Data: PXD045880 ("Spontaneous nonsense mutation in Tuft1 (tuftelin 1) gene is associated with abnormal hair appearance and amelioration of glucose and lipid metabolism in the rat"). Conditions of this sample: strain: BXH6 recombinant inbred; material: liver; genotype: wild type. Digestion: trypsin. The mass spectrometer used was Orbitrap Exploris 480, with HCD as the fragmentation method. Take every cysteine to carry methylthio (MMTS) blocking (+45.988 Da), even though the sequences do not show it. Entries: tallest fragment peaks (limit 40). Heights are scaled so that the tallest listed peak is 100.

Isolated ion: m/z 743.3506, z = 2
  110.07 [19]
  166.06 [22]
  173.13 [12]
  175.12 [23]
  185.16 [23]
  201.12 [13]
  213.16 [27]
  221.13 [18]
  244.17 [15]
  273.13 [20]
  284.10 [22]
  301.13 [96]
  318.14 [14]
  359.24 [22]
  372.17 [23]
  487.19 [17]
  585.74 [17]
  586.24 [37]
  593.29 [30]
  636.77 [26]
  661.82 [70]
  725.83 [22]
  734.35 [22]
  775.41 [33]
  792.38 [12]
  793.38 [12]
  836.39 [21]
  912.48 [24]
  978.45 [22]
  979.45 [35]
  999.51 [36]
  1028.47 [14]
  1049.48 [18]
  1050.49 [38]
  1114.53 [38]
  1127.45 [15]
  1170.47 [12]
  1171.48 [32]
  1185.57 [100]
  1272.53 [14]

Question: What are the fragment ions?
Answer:
- 175.12: y1
- 359.24: y3
- 775.41: y7
- 912.48: y8
- 999.51: y9
- 1114.53: y10
- 1185.57: y11
- 593.29: y11++
- 661.82: y12++
- 301.13: b2
- 372.17: b3
- 487.19: b4
- 1127.45: b10
- 273.13: a2
- 734.35: precursor-H2O++
- 110.07: imm(H)

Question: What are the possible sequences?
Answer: YHADSHGMLDLAR
Est. probability: 99%

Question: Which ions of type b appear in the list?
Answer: b2, b3, b4 and b10.

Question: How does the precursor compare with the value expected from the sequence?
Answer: The error is +2.4 ppm, given a calculated m/z of 743.3488.

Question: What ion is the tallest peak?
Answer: The ion at m/z 1185.57 is y11, corresponding to the last 11 residues (ADSHGMLDLAR), charge 1+.